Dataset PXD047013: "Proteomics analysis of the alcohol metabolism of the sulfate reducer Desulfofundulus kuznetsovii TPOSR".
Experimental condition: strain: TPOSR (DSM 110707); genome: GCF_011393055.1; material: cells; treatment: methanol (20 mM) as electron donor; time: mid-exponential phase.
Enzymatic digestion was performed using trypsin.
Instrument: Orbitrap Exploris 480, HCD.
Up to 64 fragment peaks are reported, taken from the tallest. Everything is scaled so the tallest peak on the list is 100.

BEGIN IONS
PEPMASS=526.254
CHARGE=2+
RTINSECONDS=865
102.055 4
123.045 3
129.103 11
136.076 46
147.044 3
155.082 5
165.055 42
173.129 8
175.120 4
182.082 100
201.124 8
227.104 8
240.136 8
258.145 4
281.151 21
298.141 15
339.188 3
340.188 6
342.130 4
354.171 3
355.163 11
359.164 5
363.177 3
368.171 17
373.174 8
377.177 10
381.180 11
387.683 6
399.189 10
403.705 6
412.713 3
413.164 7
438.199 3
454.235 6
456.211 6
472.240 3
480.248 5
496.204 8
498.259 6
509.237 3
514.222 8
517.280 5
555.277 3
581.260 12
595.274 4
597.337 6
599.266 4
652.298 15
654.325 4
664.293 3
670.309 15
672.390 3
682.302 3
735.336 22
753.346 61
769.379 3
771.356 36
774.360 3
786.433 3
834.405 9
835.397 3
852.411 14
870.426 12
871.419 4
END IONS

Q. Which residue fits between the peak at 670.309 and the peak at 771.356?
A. The peaks are 101.047 apart, matching threonine (T) with residue mass 101.048.

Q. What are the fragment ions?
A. 102.055 a(1)+; 136.076 imm Y; 173.129 TV-CO internal; 182.082 y(1)+; 201.124 TV internal; 227.104 b(4)-NH3++; 240.136 b(2)-H2O+; 258.145 b(2)+; 281.151 y(2)+; 298.141 PEA internal; 342.130 DPE internal; 355.163 b(3)-H2O+; 373.174 b(3)+; 377.177 b(7)-H2O++; 399.189 PEAT internal; 498.259 PEATV internal; 581.260 b(5)-H2O+; 599.266 b(5)+; 652.298 b(6)-H2O+; 670.309 b(6)+; 753.346 b(7)-H2O+; 771.356 b(7)+; 852.411 b(8)-H2O+; 870.426 b(8)+

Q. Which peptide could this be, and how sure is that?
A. EKDPEATVY
Match confidence: 99%